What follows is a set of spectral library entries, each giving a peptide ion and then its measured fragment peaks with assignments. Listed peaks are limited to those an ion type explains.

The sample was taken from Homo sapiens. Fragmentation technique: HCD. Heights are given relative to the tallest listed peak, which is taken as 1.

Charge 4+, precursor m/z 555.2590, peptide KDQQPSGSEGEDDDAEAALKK
{129.102, 0.627} <y1-H2O>, {147.113, 0.137} <y1>, {159.076, 0.118} <int. EG-CO>, {187.071, 0.262} <int. EG>, {189.086, 0.113} <int. SE-CO>, {199.071, 0.084} <int. SE-H2O>, {201.087, 0.084} <int. AE>, {217.081, 0.083} <int. SE>, {231.061, 0.114} <int. DD>, {272.126, 0.094} <int. AEA>,
{275.207, 0.309} <y2>, {302.097, 0.086} <int. GED>, {354.177, 0.077} <b3-H2O>, {355.160, 0.087} <b3-NH3>, {365.730, 0.092} <y7 2+>, {372.187, 0.124} <b3>, {388.290, 0.116} <y3>, {458.185, 0.082} <int. PSGSE>, {459.326, 0.309} <y4>, {483.218, 0.674} <b4-NH3>,
{500.244, 0.859} <b4>, {530.367, 0.618} <y5>, {538.264, 0.344} <y10 2+>, {551.004, 0.127} <precursor-NH3 4+>, {551.258, 0.259} <precursor-NH3 4+ isotope>, {593.786, 0.089} <y11-H2O 2+>, {594.290, 0.105} <y11-H2O 2+ isotope>, {602.784, 0.091} <y11 2+>, {631.297, 1.000} <y12 2+>, {659.407, 0.337} <y6>,
{684.329, 0.085} <b6>, {686.816, 0.127} <y13-H2O 2+>, {687.312, 0.257} <y13-NH3 2+>, {695.817, 0.272} <y13 2+>, {696.318, 0.277} <y13 2+ isotope>, {730.444, 0.348} <y7>, {739.342, 0.083} <y14 2+>, {741.348, 0.334} <b7>, {758.854, 0.111} <y15-H2O 2+>, {767.842, 0.359} <y15 2+>,
{768.341, 0.469} <y15 2+ isotope>, {811.356, 0.113} <y16 2+>, {845.477, 0.258} <y8>, {960.507, 0.099} <y9>, {1075.529, 0.272} <y10>
Reliability: confident

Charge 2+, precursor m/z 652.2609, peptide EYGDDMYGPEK
{127.086, 0.028} <int. GP-CO>, {129.102, 0.078} <y1-H2O>, {130.086, 0.062} <y1-NH3>, {136.075, 0.472} <Y immonium>, {145.061, 0.017} <int. GD-CO>, {147.113, 0.128} <y1>, {155.081, 0.081} <int. GP>, {173.055, 0.065} <int. GD>, {199.107, 0.047} <int. PE-CO>, {221.092, 0.016} <int. YG>,
{227.102, 0.103} <int. PE>, {231.061, 0.014} <int. DD>, {258.145, 0.075} <y2-H2O>, {265.118, 0.684} <a2>, {275.102, 0.434} <b2-H2O>, {276.155, 0.050} <y2>, {284.123, 0.116} <int. GPE>, {288.082, 0.320} <int. GDD>, {293.113, 0.026} <b2>, {332.123, 0.070} <b3-H2O>,
{355.195, 0.043} <y3-H2O>, {373.207, 0.391} <y3>, {412.219, 0.055} <y4-H2O>, {430.228, 1.000} <y4>, {562.177, 0.532} <b5-H2O>, {575.282, 0.023} <y5-H2O>, {593.292, 0.587} <y5>, {693.214, 0.019} <b6-H2O>, {724.330, 0.347} <y6>, {839.359, 0.404} <y7>,
{936.382, 0.017} <y8-H2O>, {954.384, 0.178} <y8>, {993.394, 0.078} <y9-H2O>, {1011.406, 0.815} <y9>, {1174.473, 0.052} <y10>
Reliability: confident

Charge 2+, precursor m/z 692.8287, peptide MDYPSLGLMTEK
{104.053, 0.184} <M immonium>, {129.102, 0.120} <y1-H2O>, {130.086, 0.058} <y1-NH3>, {136.076, 1.000} <Y immonium>, {147.113, 0.113} <y1>, {157.097, 0.047} <int. PS-CO>, {167.081, 0.034} <int. PS-H2O>, {185.092, 0.067} <int. PS>, {201.123, 0.039} <int. SL>, {219.080, 0.159} <a2>,
{233.128, 0.039} <int. YP-CO>, {247.075, 0.652} <b2>, {258.144, 0.062} <y2-H2O>, {261.124, 0.050} <int. YP>, {298.176, 0.033} <int. PSL>, {371.229, 0.037} <int. SLGL>, {376.150, 0.036} <int. DYP>, {377.201, 0.084} <y3>, {410.138, 0.126} <b3>, {488.263, 0.343} <y9 2+>,
{508.243, 0.108} <y4>, {569.792, 0.116} <y10 2+>, {599.320, 0.034} <int. PSLGLM>, {621.324, 0.035} <y5>, {678.347, 0.210} <y6>, {791.432, 0.118} <y7>, {878.464, 0.264} <y8>, {975.517, 0.703} <y9>, {1138.580, 0.084} <y10>
Reliability: confident